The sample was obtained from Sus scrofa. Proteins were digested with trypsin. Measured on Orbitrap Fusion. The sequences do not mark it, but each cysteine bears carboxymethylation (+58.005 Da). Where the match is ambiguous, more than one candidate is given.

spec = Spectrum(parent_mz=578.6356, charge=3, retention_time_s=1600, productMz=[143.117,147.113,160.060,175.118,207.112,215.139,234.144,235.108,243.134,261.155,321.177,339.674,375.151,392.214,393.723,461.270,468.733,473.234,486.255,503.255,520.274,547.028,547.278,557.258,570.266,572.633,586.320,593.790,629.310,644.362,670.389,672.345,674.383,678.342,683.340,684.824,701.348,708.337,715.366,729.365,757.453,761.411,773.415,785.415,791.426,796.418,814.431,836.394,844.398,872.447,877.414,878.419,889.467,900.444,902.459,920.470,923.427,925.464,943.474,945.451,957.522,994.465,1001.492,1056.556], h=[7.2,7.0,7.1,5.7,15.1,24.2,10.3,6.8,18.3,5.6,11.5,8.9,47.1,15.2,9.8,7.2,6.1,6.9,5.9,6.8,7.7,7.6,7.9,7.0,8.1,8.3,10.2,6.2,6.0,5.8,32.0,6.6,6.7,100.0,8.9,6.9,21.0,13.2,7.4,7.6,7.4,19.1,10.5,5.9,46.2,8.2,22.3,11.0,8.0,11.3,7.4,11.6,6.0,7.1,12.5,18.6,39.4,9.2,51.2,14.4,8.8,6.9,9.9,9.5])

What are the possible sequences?
VKEEGTGLELTGQASSK (prob. 99%)

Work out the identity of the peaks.
147.11 is y1; 215.14 is LT internal; 234.14 is y2; 243.13 is LE internal; 321.18 is y3; 339.67 is y7++; 392.21 is y4; 486.26 is b4; 520.27 is y5; 572.63 is precursor-H2O+++; 678.34 is y7; 683.34 is b7-H2O; 701.35 is b7; 773.42 is y8-H2O; 791.43 is y8; 796.42 is b8-H2O; 814.43 is b8; 902.46 is y9-H2O; 920.47 is y9; 925.46 is b9-H2O; 943.47 is b9; 1056.56 is b10